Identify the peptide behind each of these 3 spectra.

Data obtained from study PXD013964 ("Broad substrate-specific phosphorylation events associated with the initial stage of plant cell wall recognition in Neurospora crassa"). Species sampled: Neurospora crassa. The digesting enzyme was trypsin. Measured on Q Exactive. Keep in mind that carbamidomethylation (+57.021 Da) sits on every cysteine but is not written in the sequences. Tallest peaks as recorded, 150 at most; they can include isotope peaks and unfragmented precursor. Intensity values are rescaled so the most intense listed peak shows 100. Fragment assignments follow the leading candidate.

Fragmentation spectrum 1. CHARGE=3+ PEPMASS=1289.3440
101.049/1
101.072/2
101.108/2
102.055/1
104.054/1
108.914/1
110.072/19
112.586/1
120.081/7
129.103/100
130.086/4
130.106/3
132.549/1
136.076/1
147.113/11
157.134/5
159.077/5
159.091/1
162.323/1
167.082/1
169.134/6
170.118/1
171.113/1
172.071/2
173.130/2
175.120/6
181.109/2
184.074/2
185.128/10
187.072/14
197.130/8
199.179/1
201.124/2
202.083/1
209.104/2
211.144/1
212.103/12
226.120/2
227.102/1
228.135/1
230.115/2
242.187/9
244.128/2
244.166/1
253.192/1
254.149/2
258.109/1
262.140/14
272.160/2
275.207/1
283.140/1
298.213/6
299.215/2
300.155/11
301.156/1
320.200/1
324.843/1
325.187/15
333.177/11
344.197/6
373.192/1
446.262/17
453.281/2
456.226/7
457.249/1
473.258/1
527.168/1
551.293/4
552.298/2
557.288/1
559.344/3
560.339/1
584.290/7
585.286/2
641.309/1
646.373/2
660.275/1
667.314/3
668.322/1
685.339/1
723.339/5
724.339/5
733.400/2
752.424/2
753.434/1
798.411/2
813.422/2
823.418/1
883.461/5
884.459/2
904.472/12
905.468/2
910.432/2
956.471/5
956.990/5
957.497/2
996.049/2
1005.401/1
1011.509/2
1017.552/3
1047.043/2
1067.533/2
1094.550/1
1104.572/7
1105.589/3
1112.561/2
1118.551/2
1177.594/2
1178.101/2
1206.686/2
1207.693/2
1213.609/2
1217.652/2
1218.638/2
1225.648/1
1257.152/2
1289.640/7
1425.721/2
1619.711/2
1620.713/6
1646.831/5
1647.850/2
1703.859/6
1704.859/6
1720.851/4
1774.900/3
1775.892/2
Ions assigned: 101.108 K immonium, 102.055 E immonium, 104.054 M immonium, 110.072 H immonium, 120.081 F immonium, 129.103 y1-H2O, 130.086 y1-NH3, 130.106 y1-H2O iso1, 147.113 y1, 159.077 a2, 187.072 b2, 244.128 y2-H2O, 254.149 b5-H2O^2, 262.140 y2, 272.160 a3, 298.213 internal-ILA, 299.215 internal-ILA iso1, 300.155 b3, 301.156 b3 iso1, 325.187 internal-PNL, 333.177 y3, 344.197 internal-PVF, 446.262 y4, 453.281 internal-IKPN, 456.226 internal-PNLM, 559.344 y5, 646.373 y6, 733.400 y7, 752.424 b7, 753.434 b7 iso1, 883.461 b8, 884.459 b8 iso1, 904.472 y9, 905.468 y9 iso1, 1011.509 b9, 1017.552 y10, 1094.550 b10-H2O, 1104.572 y11, 1112.561 b10, 1217.652 y12, 1225.648 b11, 1703.859 y17, 1704.859 y17 iso1, 1774.900 y18, 1775.892 y18 iso1
First choice: DAIKPNLMQTLEGTPVFVHAGPFANISIGNSSILADK, probability 99%
Source protein: C-1-tetrahydrofolate synthase, cytoplasmic (NCU03877, V5IKQ3)

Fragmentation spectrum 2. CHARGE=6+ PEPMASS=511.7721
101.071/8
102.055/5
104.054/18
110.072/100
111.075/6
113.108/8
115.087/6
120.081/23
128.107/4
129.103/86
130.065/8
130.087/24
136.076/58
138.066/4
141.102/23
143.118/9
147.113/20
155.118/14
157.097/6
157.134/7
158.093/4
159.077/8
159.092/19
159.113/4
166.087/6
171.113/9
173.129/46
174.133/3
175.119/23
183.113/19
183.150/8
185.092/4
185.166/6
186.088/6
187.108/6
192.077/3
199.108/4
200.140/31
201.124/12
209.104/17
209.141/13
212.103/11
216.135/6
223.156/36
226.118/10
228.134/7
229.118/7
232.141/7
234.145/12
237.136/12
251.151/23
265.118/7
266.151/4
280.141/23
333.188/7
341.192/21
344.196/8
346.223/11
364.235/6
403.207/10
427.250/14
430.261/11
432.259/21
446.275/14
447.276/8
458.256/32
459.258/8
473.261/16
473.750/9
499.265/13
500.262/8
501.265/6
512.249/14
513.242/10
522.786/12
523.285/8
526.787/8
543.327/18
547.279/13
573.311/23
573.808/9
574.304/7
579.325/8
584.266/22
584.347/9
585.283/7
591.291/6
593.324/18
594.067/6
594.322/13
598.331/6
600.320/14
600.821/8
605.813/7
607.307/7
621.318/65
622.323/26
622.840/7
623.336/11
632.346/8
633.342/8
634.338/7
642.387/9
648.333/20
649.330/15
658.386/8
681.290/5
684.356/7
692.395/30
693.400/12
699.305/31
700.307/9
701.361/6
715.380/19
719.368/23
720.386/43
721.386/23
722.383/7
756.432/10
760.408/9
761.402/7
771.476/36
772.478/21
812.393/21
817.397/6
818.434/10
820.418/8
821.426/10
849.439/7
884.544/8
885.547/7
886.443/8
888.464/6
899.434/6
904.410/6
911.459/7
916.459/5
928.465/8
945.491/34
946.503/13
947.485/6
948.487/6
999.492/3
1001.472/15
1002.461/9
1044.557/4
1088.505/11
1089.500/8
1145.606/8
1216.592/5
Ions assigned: 101.071 Q immonium, 102.055 E immonium, 110.072 H immonium, 111.075 H immonium iso1, 120.081 F immonium, 129.103 y1-H2O, 130.087 y1-NH3, 147.113 y1, 200.140 a2, 216.135 y2-H2O, 228.134 b2, 234.145 y2, 280.141 internal-AAH, 427.250 y4-NH3, 458.256 y12^3, 522.786 y9^2, 523.285 y9^2 iso1, 573.311 y10^2, 573.808 y10^2 iso1, 622.840 y11^2, 623.336 b12-H2O^2, 632.346 b12^2, 760.408 y6, 761.402 b14^2, 888.464 y7, 911.459 b17^2, 928.465 y8-NH3, 945.491 y8, 1044.557 y9, 1145.606 y10
First choice: NLAAHVSPAFRVEEGDKVTVGQCRPLSK, probability 90%
Source protein: 40S ribosomal protein S11 (NCU03102, Q7SFZ2)

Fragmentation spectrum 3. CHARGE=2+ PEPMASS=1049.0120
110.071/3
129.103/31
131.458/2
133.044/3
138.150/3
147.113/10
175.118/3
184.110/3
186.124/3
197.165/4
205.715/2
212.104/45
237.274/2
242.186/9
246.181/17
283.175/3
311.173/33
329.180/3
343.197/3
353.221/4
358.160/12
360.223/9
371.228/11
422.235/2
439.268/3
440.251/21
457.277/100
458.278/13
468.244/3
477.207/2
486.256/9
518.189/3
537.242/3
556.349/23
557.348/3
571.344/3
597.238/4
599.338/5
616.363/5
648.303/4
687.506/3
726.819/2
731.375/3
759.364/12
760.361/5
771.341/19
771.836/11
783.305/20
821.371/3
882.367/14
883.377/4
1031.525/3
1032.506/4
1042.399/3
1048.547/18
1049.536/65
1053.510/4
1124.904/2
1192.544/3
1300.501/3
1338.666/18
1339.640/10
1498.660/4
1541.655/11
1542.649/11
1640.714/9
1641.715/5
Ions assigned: 110.071 H immonium, 129.103 y1-H2O, 133.044 C(cam) immonium, 147.113 y1, 212.104 internal-PN, 242.186 b2, 246.181 y2, 311.173 internal-VPN, 343.197 y3-NH3, 353.221 b3-H2O, 358.160 internal-LED, 360.223 y3, 371.228 b3, 439.268 y4-H2O, 440.251 y4-NH3, 457.277 y4, 458.278 y4 iso1, 468.244 b4-H2O, 486.256 b4, 518.189 internal-EDLC, 537.242 internal-PSTHN, 556.349 y5, 557.348 y5 iso1, 571.344 a5, 599.338 b5, 648.303 b11^2, 731.375 a6, 759.364 b6, 760.361 b6 iso1, 771.341 b13^2, 771.836 b13^2 iso1, 1053.510 y9, 1338.666 y12, 1498.660 y13, 1541.655 b13, 1542.649 b13 iso1, 1640.714 b14, 1641.715 b14 iso1
First choice: KLEDLCPSTHNMDVPNVK, probability 99%
Source protein: Eukaryotic translation initiation factor 5A (tif-51, P38672)